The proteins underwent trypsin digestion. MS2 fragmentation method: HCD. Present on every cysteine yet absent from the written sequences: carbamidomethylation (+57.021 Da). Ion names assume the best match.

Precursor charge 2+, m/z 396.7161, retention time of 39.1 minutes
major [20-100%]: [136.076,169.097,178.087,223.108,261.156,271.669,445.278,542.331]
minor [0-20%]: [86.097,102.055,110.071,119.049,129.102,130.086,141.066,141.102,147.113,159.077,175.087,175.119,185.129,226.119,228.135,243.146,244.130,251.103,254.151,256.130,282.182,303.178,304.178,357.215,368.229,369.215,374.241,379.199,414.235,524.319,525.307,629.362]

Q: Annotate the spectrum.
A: 147.113: y1 | 261.156: y2 | 374.241: y3 | 445.278: y4 | 542.331: y5 | 271.669: y5++ | 629.362: y6 | 251.103: b2 | 129.102: y1-H2O | 130.086: y1-NH3 | 243.146: y2-H2O | 244.130: y2-NH3 | 357.215: y3-NH3 | 525.307: y5-NH3 | 223.108: a2 | 141.102: int(PA-CO) | 169.097: int(PA) | 185.129: int(AL) | 228.135: int(LN) | 256.130: int(SPA) | 282.182: int(PAL) | 369.215: int(SPAL) | 86.097: imm. L/I | 136.076: imm. Y

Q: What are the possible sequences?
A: YSPALNK (high, 99%)

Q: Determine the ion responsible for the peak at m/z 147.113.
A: For m/z 147.113, the assignment is y1: the last residue (K), charge 1+.